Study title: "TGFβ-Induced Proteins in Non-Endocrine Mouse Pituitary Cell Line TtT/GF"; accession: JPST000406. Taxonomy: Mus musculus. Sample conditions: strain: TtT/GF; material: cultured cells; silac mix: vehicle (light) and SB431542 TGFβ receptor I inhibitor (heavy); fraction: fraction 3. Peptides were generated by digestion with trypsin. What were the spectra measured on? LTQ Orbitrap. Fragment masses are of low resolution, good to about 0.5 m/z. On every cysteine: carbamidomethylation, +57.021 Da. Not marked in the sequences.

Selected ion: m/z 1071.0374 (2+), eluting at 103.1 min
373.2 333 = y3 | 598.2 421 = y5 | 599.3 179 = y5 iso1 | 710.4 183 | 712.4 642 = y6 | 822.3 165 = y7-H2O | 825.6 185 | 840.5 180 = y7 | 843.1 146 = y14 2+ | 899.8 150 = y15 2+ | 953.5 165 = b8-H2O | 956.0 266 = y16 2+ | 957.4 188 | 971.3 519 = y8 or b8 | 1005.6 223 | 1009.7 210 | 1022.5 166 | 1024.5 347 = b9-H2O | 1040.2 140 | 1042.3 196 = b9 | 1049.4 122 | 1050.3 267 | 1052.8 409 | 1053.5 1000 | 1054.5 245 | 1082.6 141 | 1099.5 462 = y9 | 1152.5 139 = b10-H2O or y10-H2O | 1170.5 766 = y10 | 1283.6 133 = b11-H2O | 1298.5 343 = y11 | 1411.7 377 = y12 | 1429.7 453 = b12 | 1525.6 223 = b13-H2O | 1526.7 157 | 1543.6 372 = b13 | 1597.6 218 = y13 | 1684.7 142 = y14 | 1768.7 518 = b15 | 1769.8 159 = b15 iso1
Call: ETLLSWLQAQMQNPQPEK, probability 99%
Mods: none
Precursor mass error: -1.0 ppm
Intensity explained: 69%
Bonds covered: 12 of 17
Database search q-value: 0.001
Protein: Exportin-T (Xpot, Q9CRT8)
Protein positions: 81-98
Measured neutral mass: 2140.060 Da
Order taken from the database: E1-T2, Q10-M11, P14-Q15, P16-K18